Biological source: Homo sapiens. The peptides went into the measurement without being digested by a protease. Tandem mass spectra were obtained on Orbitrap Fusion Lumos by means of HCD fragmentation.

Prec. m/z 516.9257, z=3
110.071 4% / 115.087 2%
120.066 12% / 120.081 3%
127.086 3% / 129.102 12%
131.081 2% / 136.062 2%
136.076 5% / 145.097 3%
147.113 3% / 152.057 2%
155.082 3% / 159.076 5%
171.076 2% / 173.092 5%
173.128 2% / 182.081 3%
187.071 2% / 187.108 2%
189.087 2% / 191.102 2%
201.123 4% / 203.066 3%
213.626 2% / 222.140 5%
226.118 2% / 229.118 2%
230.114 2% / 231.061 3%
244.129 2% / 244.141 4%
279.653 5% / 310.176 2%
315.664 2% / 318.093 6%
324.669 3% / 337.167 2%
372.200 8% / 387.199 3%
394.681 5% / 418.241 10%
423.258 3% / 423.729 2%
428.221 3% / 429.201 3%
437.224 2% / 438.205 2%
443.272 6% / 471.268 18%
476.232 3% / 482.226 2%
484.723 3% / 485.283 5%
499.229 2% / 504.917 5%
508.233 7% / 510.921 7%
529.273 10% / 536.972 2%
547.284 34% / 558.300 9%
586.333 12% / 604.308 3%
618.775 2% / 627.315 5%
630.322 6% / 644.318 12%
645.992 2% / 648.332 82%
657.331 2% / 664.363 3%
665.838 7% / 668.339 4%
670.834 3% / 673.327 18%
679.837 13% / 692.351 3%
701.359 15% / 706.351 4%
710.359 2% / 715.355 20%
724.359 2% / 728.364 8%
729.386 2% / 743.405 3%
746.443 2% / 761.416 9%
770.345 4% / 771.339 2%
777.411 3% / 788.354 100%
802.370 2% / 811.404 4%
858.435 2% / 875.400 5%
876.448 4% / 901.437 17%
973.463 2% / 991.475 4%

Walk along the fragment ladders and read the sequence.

Precursor record: m/z 516.9257 | charge 3+ | neutral mass 1547.755 Da.

Stepping through the y ions from the C-terminus, beginning from water plus a proton (19.018):
y1 120.066: +101.048 = T
y2 191.102: +71.036 = A
y4 418.241: +227.139 = a gap that may be A + R, or L/I + N, or Q + V (this step gives no order)
y5 547.284: +129.043 = E
y6 648.332: +101.048 = T
y7 761.416: +113.084 = L/I
y8 876.448: +115.032 = D
y9 991.475: +115.027 = D
From the last y ion to the intact peptide (MH+): 557.29 = an unread stretch

b series, reading in from the N-terminus, initial value a proton (1.007):
b2 244.141: +243.134 = a gap that may be D + K, or R + S (this step gives no order)
b3 372.200: +128.059 = Q
b4 471.268: +99.068 = V
b5 558.300: +87.032 = S
b6 673.327: +115.027 = D
b7 788.354: +115.027 = D
b8 901.437: +113.083 = L/I

Result: <gap 243.134>QVSDDLTE<gap 227.139>AT, incomplete where a mass is shown. Any L could be I.

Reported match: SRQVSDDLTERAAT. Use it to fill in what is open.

The gap of 243.134 is SR, calculated 243.133.
The gap of 227.139 is RA, calculated 227.138.
Calculated mass 1547.754 Da; observed 1547.755 Da.

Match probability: 0.99
Ions assigned: y1 (120.066), y2-H2O (173.092), internal VS (187.108), y2 (191.102), internal DL-CO (201.123), internal SD (203.066), internal DL (229.118), internal DD (231.061), y3-H2O (244.129), b2 (244.141), b5++ (279.653), y6-H2O++ (315.664), internal SDD (318.093), y6++ (324.669), b6++ (337.167), b3 (372.200), internal TER (387.199), b7++ (394.681), y4 (418.241), a4 (443.272), b4 (471.268), prec-H2O+++ (510.921), y5-H2O (529.273), y5 (547.284), b5 (558.300), y6-H2O (630.322), b11++ (644.318), y6 (648.332), b12-H2O++ (670.834), b6 (673.327), b12++ (679.837), b13-H2O++ (706.351), b13++ (715.355), y7-H2O (743.405), y7 (761.416), b7-H2O (770.345), b7 (788.354), y8-H2O (858.435), y8 (876.448), b8 (901.437), y9-H2O (973.463), y9 (991.475)